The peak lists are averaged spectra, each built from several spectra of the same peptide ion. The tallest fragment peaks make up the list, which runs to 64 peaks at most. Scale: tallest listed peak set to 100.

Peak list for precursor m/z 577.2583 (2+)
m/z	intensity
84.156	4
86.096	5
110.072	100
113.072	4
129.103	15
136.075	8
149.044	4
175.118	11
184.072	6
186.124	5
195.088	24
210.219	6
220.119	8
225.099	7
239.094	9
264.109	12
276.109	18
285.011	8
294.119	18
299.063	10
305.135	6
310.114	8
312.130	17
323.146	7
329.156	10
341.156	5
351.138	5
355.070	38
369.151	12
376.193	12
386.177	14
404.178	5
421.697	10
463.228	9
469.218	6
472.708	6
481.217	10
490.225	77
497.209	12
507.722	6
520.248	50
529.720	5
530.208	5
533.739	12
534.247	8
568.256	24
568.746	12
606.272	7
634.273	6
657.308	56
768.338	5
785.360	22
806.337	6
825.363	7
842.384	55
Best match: SSHGQHGSGSGR (prob. 0.99)
Mods: none
Formula: C43H68N20O18
Matched intensity: 74%
Protein match: Hornerin (HRNR, Q86YZ3)
Species: Homo sapiens
Peak assignments:
| m/z | ion |
|---|---|
| 175.118 | y1 |
| 376.193 | y4 |
| 463.228 | y5 |
| 520.248 | y6 |
| 657.308 | y7 |
| 329.156 | y7++ |
| 785.360 | y8 |
| 842.384 | y9 |
| 421.697 | y9++ |
| 490.225 | y10++ |
| 533.739 | y11++ |
| 312.130 | b3 |
| 369.151 | b4 |
| 497.209 | b5 |
| 634.273 | b6 |
| 768.338 | y8-NH3 |
| 825.363 | y9-NH3 |
| 481.217 | y10-H2O++ |
| 294.119 | b3-H2O |
| 351.138 | b4-H2O |
| 341.156 | a4 |
| 469.218 | a5 |
| 606.272 | a6 |
| 568.256 | p-H2O++ |
| 568.746 | p-NH3++ |
| 195.088 | int HG |
| 225.099 | int SH |
| 323.146 | int HGQ |
| 110.072 | imm H |
| 534.247 | y11++ 13C |

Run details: In terms of species, the sample is from Homo sapiens. Fragmented using HCD.